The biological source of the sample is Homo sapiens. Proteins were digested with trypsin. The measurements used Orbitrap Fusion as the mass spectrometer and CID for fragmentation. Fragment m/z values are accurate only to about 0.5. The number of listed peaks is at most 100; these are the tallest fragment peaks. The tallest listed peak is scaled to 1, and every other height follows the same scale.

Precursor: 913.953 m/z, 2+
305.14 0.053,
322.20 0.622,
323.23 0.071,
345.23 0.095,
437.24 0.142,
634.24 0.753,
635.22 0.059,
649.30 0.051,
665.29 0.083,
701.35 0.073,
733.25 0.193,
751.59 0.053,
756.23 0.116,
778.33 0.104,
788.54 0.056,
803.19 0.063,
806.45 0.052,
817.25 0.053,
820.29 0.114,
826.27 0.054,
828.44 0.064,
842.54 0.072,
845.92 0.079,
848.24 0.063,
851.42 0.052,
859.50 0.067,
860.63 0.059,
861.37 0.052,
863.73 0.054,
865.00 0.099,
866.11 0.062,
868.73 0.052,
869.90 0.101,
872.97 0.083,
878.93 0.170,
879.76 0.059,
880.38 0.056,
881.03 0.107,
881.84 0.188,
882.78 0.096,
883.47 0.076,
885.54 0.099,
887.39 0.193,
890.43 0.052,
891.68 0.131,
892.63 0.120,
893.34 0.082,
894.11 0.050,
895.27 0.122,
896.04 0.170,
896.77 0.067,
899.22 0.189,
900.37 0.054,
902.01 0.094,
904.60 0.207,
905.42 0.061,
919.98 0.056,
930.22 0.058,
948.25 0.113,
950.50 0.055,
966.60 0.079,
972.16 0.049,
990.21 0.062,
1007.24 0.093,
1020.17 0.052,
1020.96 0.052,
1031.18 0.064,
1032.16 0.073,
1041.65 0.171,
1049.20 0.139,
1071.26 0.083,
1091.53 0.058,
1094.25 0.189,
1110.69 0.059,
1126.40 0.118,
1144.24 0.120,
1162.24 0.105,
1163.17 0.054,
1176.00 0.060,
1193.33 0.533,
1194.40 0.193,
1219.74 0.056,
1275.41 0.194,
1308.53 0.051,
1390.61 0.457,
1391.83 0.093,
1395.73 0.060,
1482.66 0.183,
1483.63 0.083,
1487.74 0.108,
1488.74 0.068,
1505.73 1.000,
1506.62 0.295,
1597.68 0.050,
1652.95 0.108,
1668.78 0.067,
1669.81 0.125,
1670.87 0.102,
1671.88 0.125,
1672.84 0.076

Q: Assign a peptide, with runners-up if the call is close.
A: {"(tmt)-DSSDVSQTLLDDFR": 0.99}

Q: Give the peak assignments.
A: {"305.14": "y2-NH3", "322.20": "y2", "345.23": "b1", "437.24": "y3", "634.24": "b4", "635.22": "b4+i", "665.29": "y5", "733.25": "b5", "778.33": "y6", "820.29": "b6", "861.37": "y7-H2O", "930.22": "b7-H2O", "948.25": "b7", "1007.24": "y8", "1049.20": "b8", "1094.25": "y9", "1193.33": "y10", "1194.40": "y10+i", "1275.41": "b10", "1308.53": "y11", "1390.61": "b11", "1395.73": "y12", "1482.66": "y13", "1483.63": "y13+i", "1487.74": "b12-H2O", "1505.73": "b12", "1506.62": "b12+i", "1652.95": "b13"}

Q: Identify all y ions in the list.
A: y2, y3, y5, y6, y8, y9, y10, y11, y12 and y13.

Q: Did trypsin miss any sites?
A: The peptide contains none.

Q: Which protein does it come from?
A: WD repeat and FYVE domain-containing protein 3 (WDFY3, Q8IZQ1), residues 292 to 305.